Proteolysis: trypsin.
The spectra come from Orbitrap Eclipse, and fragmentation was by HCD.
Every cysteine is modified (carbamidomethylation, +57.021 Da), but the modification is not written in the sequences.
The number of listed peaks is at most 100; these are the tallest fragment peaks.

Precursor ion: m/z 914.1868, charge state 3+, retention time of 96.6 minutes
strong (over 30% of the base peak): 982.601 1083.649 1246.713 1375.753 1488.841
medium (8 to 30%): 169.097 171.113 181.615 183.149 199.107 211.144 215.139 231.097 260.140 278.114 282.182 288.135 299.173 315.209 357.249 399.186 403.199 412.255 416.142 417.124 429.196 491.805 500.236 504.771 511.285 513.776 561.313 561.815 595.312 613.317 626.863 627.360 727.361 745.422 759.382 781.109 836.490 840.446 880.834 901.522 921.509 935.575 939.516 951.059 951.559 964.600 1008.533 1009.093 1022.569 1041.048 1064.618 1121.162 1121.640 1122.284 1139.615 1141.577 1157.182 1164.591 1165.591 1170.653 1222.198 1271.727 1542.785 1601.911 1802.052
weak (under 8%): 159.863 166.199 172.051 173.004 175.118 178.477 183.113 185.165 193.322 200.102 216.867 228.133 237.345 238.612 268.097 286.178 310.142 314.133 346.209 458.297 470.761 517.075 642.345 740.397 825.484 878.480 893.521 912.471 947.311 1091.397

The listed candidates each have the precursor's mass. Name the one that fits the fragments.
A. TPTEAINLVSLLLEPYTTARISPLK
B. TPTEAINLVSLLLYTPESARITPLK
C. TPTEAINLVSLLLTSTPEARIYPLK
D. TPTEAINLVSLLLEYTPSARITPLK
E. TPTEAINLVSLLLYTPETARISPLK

D, sequence TPTEAINLVSLLLEYTPSARITPLK.

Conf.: 99%
Annotated peaks: y9+ = 982.601 | y11+ = 1246.713 | y12+ = 1375.753 | y10+ = 1083.649 | y13+ = 1488.841 | b10-H2O+ = 1008.533 | b5+ = 500.236 | b2+ = 199.107 | b8+ = 840.446 | y9++ = 491.805 | y16+ = 1802.052 | y3+ = 357.249 | y19++ = 1064.618 | a2+ = 171.113 | y14+ = 1601.911 | b7+ = 727.361 | y17++ M+1 = 951.559 | y16++ = 901.522 | y20++ = 1121.162 | b9+ = 939.516 | b6+ = 613.317 | b9-H2O+ = 921.509 | y17++ = 951.059 | y23++ = 1271.727 | b4+ = 429.196 | internal PL-CO = 183.149 | internal PTEA = 399.186 | b6-H2O+ = 595.312 | internal AINL = 412.255 | internal TE = 231.097 | internal PL = 211.144 | y9-H2O+ = 964.600 | internal AIN = 299.173 | internal IT = 215.139 | internal IN = 228.133 | y4+ = 458.297